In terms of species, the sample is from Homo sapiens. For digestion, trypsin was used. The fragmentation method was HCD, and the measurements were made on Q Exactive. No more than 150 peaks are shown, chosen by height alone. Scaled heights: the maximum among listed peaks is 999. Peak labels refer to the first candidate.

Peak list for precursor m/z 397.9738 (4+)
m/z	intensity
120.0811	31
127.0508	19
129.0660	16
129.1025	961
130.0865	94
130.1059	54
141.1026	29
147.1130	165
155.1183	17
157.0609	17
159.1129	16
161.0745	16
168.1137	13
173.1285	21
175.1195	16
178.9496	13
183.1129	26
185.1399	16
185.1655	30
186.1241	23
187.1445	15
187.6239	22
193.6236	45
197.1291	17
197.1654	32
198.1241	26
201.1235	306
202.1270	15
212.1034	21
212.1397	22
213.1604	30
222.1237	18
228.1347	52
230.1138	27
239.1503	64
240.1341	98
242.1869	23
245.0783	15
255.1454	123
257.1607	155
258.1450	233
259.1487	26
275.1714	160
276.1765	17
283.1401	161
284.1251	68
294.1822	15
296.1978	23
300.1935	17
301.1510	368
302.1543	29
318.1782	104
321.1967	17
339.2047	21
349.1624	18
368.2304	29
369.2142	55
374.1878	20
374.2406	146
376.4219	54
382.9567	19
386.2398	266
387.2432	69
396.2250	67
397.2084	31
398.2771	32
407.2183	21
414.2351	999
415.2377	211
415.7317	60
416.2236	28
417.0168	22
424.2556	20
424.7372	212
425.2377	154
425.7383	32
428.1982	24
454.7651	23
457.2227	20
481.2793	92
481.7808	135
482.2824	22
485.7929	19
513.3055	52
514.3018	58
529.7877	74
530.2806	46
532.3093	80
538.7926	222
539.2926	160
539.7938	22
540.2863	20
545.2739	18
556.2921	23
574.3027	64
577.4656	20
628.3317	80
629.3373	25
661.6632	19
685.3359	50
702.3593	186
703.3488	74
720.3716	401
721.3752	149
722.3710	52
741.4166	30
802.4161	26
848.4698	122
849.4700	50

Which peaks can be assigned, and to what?
m/z 129.10: y1-H2O
m/z 130.09: y1-NH3
m/z 130.11: y1-H2O 13C
m/z 147.11: y1
m/z 168.11: b2-H2O
m/z 173.13: int(TV-CO)
m/z 183.11: int(TV-H2O)
m/z 185.17: int(IV-CO)
m/z 186.12: b2
m/z 187.62: y3++
m/z 201.12: int(TV)
m/z 202.13: int(TV) 13C
m/z 213.16: int(IV)
m/z 228.13: int(VQ)
m/z 242.19: int(IK)
m/z 257.16: y2-H2O
m/z 258.15: y2-NH3
m/z 259.15: y2-NH3 13C
m/z 275.17: y2
m/z 276.18: y2 13C
m/z 283.14: b3-H2O
m/z 284.13: b3-NH3
m/z 301.15: b3
m/z 302.15: b3 13C
m/z 374.19: int(KGMG)
m/z 374.24: y3
m/z 386.24: a4
m/z 387.24: a4 13C
m/z 396.23: b4-H2O
m/z 414.24: b4
m/z 415.24: b4 13C
m/z 415.73: y8-H2O++
m/z 416.22: y8-NH3++
m/z 424.74: y8++
m/z 425.24: y8++ 13C
m/z 425.74: y8++ 13C2
m/z 454.77: b9-H2O++
m/z 481.28: y9++
m/z 513.31: b5
m/z 514.30: y5-H2O
m/z 529.79: y10-H2O++
m/z 530.28: y10-NH3++
m/z 532.31: y5
m/z 538.79: y10++
m/z 539.29: y10++ 13C
m/z 539.79: y10++ 13C2
m/z 628.33: b6
m/z 629.34: b6 13C
m/z 702.36: y7-H2O
m/z 703.35: y7-NH3
m/z 720.37: y7
m/z 721.38: y7 13C
m/z 741.42: b7
m/z 848.47: y8
m/z 849.47: y8 13C

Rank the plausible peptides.
KGDIVDIKGMGTVQK, 0.99

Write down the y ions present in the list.
y1, y2, y3, y5, y7, y8, y9 and y10.

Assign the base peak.
The peak at m/z 414.2351 belongs to b4, i.e. the first 4 residues (KGDI), charge 1+.